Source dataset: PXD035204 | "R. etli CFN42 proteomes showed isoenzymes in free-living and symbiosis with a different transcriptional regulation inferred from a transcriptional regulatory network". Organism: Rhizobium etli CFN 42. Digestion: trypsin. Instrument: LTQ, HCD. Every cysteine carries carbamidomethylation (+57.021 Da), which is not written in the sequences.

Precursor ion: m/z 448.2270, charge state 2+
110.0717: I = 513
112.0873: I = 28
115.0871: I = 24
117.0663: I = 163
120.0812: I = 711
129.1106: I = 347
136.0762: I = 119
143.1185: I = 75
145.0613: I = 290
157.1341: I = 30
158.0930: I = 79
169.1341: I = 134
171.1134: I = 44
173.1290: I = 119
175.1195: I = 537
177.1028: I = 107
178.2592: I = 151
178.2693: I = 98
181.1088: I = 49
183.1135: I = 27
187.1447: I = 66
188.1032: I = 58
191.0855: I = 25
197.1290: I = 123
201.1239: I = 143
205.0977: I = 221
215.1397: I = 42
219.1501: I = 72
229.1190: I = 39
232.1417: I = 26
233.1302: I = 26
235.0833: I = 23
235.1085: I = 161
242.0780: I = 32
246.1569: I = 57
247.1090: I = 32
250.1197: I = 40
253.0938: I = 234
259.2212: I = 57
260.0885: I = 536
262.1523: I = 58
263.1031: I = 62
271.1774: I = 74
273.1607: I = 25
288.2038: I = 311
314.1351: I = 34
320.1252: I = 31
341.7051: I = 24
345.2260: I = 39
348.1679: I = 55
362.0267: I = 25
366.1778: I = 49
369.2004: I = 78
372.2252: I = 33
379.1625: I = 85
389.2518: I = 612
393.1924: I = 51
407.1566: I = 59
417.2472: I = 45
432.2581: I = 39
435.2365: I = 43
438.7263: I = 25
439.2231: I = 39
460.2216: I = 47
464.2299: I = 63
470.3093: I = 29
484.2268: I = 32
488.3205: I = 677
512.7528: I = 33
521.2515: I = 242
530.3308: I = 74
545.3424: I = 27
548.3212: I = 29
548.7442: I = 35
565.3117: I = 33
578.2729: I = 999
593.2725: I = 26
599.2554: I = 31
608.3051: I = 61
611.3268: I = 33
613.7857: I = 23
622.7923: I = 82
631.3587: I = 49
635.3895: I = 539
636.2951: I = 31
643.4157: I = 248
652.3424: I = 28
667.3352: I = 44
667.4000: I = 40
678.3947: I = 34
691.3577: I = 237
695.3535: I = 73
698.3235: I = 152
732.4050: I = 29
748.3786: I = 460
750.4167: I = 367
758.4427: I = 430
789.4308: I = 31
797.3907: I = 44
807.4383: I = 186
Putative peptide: FGLGGAMSR, very high, 99%
Modifications: none
Formula: C38H62N12O11S
Monoisotopic mass: 894.4382 Da
Error: +1.4 ppm
Intensity explained: 30%
Backbone bonds with an ion: 8 of 8
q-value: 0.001
From protein: Methyl-accepting chemotaxis protein (mcpX2, Q2KBK1)
Taxon: Rhizobium etli
Neutral mass: 894.439 Da
Residues whose order the peaks leave open: none
Marked peaks:
  112.0873 immonium R-17
  120.0812 immonium F
  158.0930 y1-17
  175.1195 y1
  177.1028 a2
  205.0977 b2
  262.1523 y2
  366.1778 y8-17(2+)
  393.1924 y3
  439.2231 parent-18(2+)
  464.2299 y4
  521.2515 y5
  578.2729 y6
  691.3577 y7
  748.3786 y8
Apparently also in the isolation window: SGDFVTLR (2+, m/z 447.74): b2 145.0613, b3 260.0885, y2 288.2038, y3 389.2518, b4 407.1566, y4 488.3205, y5 635.3895, y6 750.4167, y7 807.4383